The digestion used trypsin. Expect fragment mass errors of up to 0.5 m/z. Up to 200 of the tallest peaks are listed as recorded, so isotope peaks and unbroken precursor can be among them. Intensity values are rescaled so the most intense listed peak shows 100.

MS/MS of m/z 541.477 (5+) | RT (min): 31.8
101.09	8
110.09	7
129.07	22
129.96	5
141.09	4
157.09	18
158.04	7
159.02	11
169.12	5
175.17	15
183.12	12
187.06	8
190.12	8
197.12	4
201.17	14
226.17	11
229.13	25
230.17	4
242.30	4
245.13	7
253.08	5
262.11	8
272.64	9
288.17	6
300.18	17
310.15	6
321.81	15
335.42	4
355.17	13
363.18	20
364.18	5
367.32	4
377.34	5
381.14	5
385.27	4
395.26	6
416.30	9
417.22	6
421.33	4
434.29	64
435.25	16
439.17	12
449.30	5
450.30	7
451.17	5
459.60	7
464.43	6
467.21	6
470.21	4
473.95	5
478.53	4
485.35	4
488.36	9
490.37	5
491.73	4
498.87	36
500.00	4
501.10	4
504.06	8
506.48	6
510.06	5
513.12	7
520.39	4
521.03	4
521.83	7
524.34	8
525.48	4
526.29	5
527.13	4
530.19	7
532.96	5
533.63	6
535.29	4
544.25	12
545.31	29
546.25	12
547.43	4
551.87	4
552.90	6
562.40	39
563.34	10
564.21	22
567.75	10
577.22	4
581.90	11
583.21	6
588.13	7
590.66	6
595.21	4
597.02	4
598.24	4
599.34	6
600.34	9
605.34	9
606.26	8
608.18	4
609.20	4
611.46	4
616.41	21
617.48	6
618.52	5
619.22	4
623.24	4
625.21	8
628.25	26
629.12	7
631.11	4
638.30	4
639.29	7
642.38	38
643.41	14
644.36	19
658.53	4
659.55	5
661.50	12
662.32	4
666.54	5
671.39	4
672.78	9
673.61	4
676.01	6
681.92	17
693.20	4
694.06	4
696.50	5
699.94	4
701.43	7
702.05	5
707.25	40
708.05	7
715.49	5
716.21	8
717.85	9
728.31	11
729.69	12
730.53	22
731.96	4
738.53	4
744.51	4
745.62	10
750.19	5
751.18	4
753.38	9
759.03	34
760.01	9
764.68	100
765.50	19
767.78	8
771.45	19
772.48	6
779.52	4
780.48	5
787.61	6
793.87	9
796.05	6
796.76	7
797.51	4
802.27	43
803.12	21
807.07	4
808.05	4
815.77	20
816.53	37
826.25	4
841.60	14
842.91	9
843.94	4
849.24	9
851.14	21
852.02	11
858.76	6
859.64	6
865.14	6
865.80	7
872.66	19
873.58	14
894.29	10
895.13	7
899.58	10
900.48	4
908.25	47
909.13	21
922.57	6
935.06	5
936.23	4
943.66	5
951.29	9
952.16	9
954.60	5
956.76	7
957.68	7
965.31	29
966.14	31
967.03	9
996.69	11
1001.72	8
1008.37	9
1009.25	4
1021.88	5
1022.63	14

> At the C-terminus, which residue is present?
It is arginine (R).

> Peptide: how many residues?
Length: 26 residues.

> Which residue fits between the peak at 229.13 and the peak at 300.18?
The difference is 71.05, which corresponds to alanine (A), residue mass 71.04.

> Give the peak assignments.
- y1, 175.17
- y2, 262.11
- y3, 363.18
- y4, 434.29
- y5, 562.40
- y17^2+, 849.24
- y20^3+, 707.25
- y23^3+, 802.27
- b2, 229.13
- b3, 300.18
- b5, 470.21
- b17^2+, 908.25
- y1-18, 157.09
- y5-17, 545.31
- y6-17, 644.36
- y13-18^2+, 642.38
- a2, 201.17
- y6 or y19^3+, 661.50
- y22^3+ or y15^2+, 764.68
- immonium H, 110.09
- y3 isotope, 364.18
- y4 isotope, 435.25
- y5-17 isotope, 546.25
- y5 isotope, 563.34

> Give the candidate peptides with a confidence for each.
LDAIGDHERPAAREPVSGGNVQATSR
Estimated confidence: 99%

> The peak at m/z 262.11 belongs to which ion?
The annotation at m/z 262.11 is y2, which stands for the last 2 residues (SR), charge 1+.